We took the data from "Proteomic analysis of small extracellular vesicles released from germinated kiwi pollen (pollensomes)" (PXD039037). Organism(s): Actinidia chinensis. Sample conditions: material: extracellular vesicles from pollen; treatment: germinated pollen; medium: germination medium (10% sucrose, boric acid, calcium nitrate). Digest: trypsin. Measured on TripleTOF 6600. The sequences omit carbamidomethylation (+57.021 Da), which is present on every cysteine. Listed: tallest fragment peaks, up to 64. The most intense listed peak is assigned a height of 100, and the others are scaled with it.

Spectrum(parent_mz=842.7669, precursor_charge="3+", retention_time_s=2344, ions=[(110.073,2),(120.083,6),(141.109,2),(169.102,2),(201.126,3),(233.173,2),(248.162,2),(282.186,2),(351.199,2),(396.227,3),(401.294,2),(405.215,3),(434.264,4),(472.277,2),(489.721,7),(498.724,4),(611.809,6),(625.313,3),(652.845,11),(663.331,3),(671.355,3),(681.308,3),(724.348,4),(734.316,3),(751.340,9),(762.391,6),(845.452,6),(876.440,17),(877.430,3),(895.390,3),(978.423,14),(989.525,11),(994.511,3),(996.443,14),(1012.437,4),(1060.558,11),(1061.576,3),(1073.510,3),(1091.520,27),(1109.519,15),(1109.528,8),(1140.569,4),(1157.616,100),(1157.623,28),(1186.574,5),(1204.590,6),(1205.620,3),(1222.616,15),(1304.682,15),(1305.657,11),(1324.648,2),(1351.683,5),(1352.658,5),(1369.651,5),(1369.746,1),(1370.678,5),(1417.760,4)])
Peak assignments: 248.162 y2 +TK, 434.264 y4 +SV, 663.331 y6 +ND, 762.391 y7 +V, 876.440 y8 +N, 989.525 y9 +I, 1060.558 y10 +A, 1157.616 y11 +P, 1304.682 y12 +F, 652.845 y12++, 1417.760 y13 +L, 405.215 b3 +LYQ, 751.340 b6 +M[Oxidation]QA, 895.390 b8 +SG, 996.443 b9 +T, 1109.528 b10 +L, 1222.616 b11 +L, 1140.569 y11-NH3, 734.316 b6-NH3, 978.423 b9-H2O, 1091.520 b10-H2O, 1204.590 b11-H2O, 1351.683 b12-H2O, 1352.658 b12-NH3, 120.083 immonium F
Call: LYQM[Oxidation]QASGTLLFPAINVNDSVTK 99%
Mods: oxidation on M4; Molecular formula: C112H180N28O36S; Error: -1.9 ppm; Explained intensity: 68%; Bonds covered: 14 of 22; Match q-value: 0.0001